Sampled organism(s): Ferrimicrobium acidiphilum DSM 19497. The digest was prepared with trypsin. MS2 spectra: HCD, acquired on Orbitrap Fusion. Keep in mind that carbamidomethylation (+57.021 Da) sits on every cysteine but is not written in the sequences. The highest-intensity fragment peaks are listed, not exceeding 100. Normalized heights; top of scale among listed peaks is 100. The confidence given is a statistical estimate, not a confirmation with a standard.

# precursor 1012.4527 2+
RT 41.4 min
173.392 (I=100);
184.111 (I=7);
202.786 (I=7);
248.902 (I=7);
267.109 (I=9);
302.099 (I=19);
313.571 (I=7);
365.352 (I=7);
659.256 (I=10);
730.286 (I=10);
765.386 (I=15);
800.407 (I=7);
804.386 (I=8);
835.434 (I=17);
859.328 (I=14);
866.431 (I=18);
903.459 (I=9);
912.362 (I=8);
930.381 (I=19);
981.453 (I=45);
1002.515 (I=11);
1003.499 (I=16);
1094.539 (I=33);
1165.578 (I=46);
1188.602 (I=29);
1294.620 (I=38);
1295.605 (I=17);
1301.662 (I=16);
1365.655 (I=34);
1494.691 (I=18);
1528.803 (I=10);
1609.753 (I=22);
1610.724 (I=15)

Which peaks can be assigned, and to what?
765.386,y7
866.431,y8 +T
981.453,y9 +D
1094.539,y10 +L
1165.578,y11 +A
1294.620,y12 +E
1365.655,y13 +A
1494.691,y14 +E
1609.753,y15 +D
302.099,b3 +DGE
659.256,b6 +LDE
730.286,b7 +A
859.328,b8 +E
930.381,b9 +A
912.362,b9-H2O

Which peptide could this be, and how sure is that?
#1 DGELDEAEALDTGADDFLK (99%)
Further peaks fit a co-eluting peptide: EHLDNLIWVVNCNLQR, charge 2, m/z 1012.01; its peaks: b2 267.109, y6 804.386, b7 835.434, y8 1002.515, y9 1188.602, y12 1528.803